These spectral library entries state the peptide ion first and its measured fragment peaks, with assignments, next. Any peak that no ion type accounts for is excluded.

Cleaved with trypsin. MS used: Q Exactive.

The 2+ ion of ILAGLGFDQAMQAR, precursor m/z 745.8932
120.081 (13) imm F
143.118 (8) GL-28 internal
157.133 (2) LA-28 internal
171.112 (4) GL internal
175.119 (11) y1
185.129 (4) LA internal
199.181 (54) a2
227.175 (43) b2
229.131 (2) y2-17
242.150 (27) LAG internal
246.156 (8) y2
298.211 (3) b3
299.172 (4) AGLG internal
327.238 (17) a4
355.234 (23) b4
374.215 (10) y3
505.254 (15) y4
576.292 (16) y5
687.328 (3) y6-17
704.350 (34) y6
819.377 (38) y7
966.447 (21) y8
1023.468 (100) y9
1193.574 (36) y11
1264.609 (47) y12
Assignment confidence: confident

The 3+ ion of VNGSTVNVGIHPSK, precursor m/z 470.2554
110.071 (23) imm H
129.102 (100) y1-18
130.086 (11) y1-17
147.113 (23) y1
186.124 (6) a2
197.092 (7) b2-17
214.118 (19) b2
216.134 (4) y2-18
234.143 (5) y2
308.172 (5) GIH internal
331.197 (25) y3
426.241 (4) y8^2+
450.244 (6) y4-18
468.255 (5) y4
620.343 (4) y6-18
638.362 (34) y6
737.423 (14) y7
834.446 (5) y8-17
851.472 (24) y8
950.530 (4) y9
Assignment confidence: confident